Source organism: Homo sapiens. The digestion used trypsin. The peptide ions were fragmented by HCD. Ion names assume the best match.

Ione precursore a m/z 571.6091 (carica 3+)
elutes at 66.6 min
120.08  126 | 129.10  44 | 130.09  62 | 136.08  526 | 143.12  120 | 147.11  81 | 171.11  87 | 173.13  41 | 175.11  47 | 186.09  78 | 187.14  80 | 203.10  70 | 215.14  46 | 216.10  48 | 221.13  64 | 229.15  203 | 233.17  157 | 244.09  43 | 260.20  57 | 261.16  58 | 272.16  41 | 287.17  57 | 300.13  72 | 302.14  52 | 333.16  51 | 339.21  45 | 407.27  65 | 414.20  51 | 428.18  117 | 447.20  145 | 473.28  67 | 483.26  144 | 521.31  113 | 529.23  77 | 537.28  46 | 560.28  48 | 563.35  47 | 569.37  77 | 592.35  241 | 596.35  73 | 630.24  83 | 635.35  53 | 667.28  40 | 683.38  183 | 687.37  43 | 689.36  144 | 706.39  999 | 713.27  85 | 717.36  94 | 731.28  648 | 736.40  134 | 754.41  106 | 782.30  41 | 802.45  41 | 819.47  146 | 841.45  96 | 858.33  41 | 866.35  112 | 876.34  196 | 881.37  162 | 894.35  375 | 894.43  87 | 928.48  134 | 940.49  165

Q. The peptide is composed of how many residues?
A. 15 residues long.

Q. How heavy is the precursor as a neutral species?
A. 1711.805 Da, from (m/z − 1.00728) × 3.

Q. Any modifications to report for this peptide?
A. None.

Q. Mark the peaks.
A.
* 147.11 = y_1 +K
* 260.20 = y_2 +I
* 407.27 = y_3 +F
* 521.31 = y_4 +N
* 261.16 = y_4(2+)
* 592.35 = y_5 +A
* 706.39 = y_6 +N
* 819.47 = y_7 +I
* 414.20 = b_4
* 529.23 = b_5 +D
* 731.28 = b_7 +SD
* 894.35 = b_8 +Y
* 129.10 = y_1-H2O
* 130.09 = y_1-NH3
* 689.36 = y_6-NH3
* 802.45 = y_7-NH3
* 483.26 = y_8-NH3(2+)
* 713.27 = b_7-H2O
* 876.34 = b_8-H2O
* 171.11 = a_2
* 866.35 = a_8
* 186.09 = NA internal
* 216.10 = SQ internal
* 244.09 = QD internal
* 300.13 = NAN internal
* 333.16 = ANF internal
* 428.18 = PSQD internal
* 447.20 = NANF internal
* 630.24 = PSQDSD internal
* 120.08 = Imm-F
* 136.08 = Imm-Y

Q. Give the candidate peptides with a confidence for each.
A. TPSQDSDYINANFIK, firm